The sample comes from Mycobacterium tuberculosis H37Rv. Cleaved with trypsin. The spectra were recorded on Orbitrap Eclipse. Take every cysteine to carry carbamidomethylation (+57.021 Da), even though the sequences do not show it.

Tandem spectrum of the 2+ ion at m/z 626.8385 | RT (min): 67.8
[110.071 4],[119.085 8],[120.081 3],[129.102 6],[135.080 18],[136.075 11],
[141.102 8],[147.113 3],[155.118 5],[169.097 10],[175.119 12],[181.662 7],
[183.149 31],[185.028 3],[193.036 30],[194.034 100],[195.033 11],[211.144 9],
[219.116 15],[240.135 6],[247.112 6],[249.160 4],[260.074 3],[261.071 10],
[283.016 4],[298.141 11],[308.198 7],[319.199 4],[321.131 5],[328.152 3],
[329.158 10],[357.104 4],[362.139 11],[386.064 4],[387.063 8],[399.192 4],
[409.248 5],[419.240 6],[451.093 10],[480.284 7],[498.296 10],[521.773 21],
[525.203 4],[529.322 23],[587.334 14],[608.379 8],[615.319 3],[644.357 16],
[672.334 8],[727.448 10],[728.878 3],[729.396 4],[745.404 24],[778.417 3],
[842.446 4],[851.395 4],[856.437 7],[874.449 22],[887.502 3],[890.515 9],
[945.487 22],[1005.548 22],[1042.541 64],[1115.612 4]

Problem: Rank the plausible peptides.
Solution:
  PLPAETGPAPFR, probability 99%

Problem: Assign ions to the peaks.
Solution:
* 120.08 = immonium F
* 175.12 = y1
* 183.15 = a2
* 211.14 = b2
* 298.14 = PAE internal
* 308.20 = b3
* 399.19 = PAET internal
* 419.24 = y3
* 521.77 = y10^2+
* 587.33 = y5
* 644.36 = y6
* 745.40 = y7
* 856.44 = y8-H2O
* 874.45 = y8
* 945.49 = y9
* 1042.54 = y10

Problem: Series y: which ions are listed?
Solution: y1, y3, y5, y6, y7, y8, y9 and y10.